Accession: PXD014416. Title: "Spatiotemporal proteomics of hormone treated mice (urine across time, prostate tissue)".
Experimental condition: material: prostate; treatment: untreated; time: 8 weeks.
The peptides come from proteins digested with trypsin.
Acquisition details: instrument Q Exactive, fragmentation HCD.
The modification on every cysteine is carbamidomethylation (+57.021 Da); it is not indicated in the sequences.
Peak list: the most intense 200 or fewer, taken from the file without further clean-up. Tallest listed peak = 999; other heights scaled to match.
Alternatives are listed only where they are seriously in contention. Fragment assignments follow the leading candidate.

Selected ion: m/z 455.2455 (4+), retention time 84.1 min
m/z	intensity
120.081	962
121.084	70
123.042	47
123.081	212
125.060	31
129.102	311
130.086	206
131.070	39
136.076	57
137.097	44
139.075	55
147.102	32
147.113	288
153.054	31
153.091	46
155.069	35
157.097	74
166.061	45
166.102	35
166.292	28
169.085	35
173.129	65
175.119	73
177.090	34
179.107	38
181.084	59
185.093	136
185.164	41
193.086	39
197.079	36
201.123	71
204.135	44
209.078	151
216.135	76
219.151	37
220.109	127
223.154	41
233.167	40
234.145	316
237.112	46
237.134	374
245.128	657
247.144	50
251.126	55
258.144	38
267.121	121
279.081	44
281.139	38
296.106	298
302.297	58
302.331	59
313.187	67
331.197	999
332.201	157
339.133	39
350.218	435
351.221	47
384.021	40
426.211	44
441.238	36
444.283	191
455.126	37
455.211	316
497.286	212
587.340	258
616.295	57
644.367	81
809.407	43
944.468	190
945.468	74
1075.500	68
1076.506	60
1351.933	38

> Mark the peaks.
- y_1, 147.11
- y_2, 234.15
- y_3, 331.20
- y_3++, 166.10
- y_4, 444.28
- b_2, 237.13
- b_3, 350.22
- b_4, 497.29
- b_8, 944.47
- b_9, 1075.50
- y_1-H2O, 129.10
- y_1-NH3, 130.09
- y_2-H2O, 216.14
- y_3-H2O, 313.19
- y_3-H2O++, 157.10
- int(VT-CO), 173.13
- int(PS), 185.09
- int(VT), 201.12
- imm F, 120.08
- imm F 13C, 121.08
- y_3 13C, 332.20
- b_3 13C, 351.22
- b_8 13C, 945.47
- b_9 13C, 1076.51

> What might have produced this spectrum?
VHIFFQDGMVTVIPSK
Confidence: 99%
Competing matches: -

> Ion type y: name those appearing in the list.
y1, y2, y3 and y4.

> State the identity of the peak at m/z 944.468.
m/z 944.468 is assigned as b_8, that is, the first 8 residues (VHIFFQDG), charge 1+.

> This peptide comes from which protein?
Mucin-2 (Fcgbpl1, E9PVG8), residues 2470 to 2485.